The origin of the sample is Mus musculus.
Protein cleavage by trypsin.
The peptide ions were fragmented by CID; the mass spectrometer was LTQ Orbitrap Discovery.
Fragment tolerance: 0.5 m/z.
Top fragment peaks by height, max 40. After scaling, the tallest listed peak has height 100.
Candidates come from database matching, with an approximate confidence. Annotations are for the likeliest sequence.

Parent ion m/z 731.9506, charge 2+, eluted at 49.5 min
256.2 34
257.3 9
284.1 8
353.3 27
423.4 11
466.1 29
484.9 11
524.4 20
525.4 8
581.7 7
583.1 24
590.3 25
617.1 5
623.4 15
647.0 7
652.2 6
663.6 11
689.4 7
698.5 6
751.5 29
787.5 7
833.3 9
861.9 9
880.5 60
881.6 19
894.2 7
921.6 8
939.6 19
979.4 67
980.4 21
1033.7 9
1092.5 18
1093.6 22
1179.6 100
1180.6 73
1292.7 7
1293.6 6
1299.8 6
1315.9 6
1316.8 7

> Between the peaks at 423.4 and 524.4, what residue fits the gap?
The residue mass of threonine (T) is 101.0, which matches the gap of 101.0.

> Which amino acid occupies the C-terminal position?
K = lysine.

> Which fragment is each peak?
y3 (423.4), y4 (524.4), y5 (623.4), y6 (751.5), y7 (880.5), y8 (979.4), y9 (1092.5), y10 (1179.6), y10++ (590.3), y11 (1292.7), y11++ (647.0), b2 (284.1), b5 (583.1), b8 (939.6), b11 (1316.8), b3-H2O (353.3), b4-H2O (466.1), b8-H2O (921.6), b11-NH3 (1299.8), a2 (256.2), y4 M+1 (525.4), y7 M+1 (881.6), y8 M+1 (980.4), y10 M+1 (1180.6), y11 M+1 (1293.6)

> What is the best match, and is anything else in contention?
- (cam)-LLSLVEKVTYLK (probable)

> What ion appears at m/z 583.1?
m/z 583.1 is assigned as b5, that is, the first 5 residues (LLSLV), charge 1+.

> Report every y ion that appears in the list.
y3, y4, y5, y6, y7, y8, y9, y10 and y11.

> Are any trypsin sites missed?
Missed cleavages: 1; C-terminal to K7.

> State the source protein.
Ryanodine receptor 2 (Ryr2, E9Q401), residues 2028 to 2039.